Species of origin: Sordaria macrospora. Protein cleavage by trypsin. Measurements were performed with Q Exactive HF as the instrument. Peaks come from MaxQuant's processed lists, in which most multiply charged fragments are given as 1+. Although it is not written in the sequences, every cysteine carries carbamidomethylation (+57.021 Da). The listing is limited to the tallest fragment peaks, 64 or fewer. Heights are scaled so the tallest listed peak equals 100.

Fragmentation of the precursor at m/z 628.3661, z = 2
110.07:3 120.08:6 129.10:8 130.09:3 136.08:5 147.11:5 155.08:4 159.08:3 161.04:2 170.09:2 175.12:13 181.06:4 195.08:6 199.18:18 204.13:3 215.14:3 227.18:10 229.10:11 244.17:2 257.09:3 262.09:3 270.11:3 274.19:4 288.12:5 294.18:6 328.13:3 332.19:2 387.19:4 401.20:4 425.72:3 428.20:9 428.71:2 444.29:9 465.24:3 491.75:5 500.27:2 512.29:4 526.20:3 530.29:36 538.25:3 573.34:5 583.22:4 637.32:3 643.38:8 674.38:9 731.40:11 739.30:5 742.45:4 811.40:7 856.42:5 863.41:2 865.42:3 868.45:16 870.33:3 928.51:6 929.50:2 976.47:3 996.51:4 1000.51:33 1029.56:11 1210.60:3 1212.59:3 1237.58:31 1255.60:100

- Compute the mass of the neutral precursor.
  Neutral mass: 1254.718 Da; formula: (m/z − 1.00728) × 2.

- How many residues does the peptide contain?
  12 amino acid residues.

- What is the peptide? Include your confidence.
  1. LLTGEVIPTQGK (confidence 99%)

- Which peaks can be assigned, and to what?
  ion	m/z
y1-H2O	129.10
y1-NH3	130.09
y1	147.11
a2	199.18
y2	204.13
b2	227.18
int. TGE-H2O	270.11
int. TGE	288.12
y3	332.19
int. TGEV	387.19
int. LTGE	401.20
y5-H2O	512.29
y5	530.29
y6	643.38
y7	742.45
y9	928.51
y10	1029.56

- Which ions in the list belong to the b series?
  b2.

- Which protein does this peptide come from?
  ABC transporter domain-containing protein (SMACR_09589, A0A8S8ZD37), residues 760 to 771.

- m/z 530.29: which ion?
  At m/z 530.29 the ion is y5, which denotes the last 5 residues (PTQGK), charge 1+.